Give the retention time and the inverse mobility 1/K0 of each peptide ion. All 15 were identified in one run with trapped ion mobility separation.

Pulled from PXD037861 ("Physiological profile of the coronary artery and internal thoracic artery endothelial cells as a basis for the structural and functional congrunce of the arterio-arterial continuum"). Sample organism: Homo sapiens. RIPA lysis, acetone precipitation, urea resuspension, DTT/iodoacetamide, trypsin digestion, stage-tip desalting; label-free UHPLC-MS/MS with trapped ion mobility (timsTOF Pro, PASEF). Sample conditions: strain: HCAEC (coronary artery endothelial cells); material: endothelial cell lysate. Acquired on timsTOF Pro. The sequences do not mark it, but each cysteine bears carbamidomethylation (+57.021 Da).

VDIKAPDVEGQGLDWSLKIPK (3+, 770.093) RT 31.9 min; 1/K0 = 1.061
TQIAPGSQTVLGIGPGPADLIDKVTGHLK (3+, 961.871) RT 38.3 min; 1/K0 = 1.109
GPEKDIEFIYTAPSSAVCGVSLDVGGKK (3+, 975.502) RT 32.1 min; 1/K0 = 1.196
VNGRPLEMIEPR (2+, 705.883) RT 19.0 min; 1/K0 = 1.020
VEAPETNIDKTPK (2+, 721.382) RT 16.5 min; 1/K0 = 1.055
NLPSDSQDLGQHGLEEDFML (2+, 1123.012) RT 35.2 min; 1/K0 = 1.250
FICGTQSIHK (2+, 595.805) RT 11.1 min; 1/K0 = 0.971
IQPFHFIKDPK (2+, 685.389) RT 19.6 min; 1/K0 = 1.038
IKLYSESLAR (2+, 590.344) RT 16.6 min; 1/K0 = 0.964
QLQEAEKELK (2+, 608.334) RT 10.0 min; 1/K0 = 0.977
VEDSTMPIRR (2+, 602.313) RT 10.4 min; 1/K0 = 0.948
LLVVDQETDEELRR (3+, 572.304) RT 20.1 min; 1/K0 = 0.882
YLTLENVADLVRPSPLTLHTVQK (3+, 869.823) RT 37.1 min; 1/K0 = 1.043
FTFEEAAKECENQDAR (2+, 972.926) RT 18.6 min; 1/K0 = 1.191
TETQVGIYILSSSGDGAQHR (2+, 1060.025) RT 25.4 min; 1/K0 = 1.275